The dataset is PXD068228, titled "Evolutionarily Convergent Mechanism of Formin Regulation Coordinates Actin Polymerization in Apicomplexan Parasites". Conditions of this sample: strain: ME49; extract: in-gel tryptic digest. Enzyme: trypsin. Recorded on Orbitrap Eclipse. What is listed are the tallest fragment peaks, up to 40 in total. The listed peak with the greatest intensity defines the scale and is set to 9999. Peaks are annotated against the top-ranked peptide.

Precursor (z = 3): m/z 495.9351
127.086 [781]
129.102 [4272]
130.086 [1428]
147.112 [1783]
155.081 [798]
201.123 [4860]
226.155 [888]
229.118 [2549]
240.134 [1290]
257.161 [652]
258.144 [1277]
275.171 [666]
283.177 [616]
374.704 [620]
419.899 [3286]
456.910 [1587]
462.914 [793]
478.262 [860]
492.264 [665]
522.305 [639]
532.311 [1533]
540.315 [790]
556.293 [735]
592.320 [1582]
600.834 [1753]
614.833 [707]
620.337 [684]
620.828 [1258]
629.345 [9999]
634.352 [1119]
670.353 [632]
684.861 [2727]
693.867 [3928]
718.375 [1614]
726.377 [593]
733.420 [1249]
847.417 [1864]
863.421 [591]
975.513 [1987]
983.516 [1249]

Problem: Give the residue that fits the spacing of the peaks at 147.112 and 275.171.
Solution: The difference is 128.059, which corresponds to glutamine (Q), residue mass 128.059.

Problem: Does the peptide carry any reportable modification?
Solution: No modifications to list.

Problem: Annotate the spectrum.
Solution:
127.086 internal GP-CO
129.102 y1-H2O
130.086 y1-NH3
147.112 y1
155.081 internal GP
201.123 a2
226.155 internal PK
229.118 b2
257.161 y2-H2O
258.144 a3
275.171 y2
283.177 internal GPK
419.899 y12+++
462.914 y13+++
532.311 y5
540.315 internal PKKEG
592.320 y11-NH3++
600.834 y11++
620.337 y12-H2O++
620.828 y12-NH3++
629.345 y12++
670.353 b13++
684.861 y13-H2O++
693.867 y13++
718.375 y7
847.417 y8
975.513 y9

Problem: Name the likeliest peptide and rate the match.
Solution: VEGPKKEGESGLQK
Match probability: 99%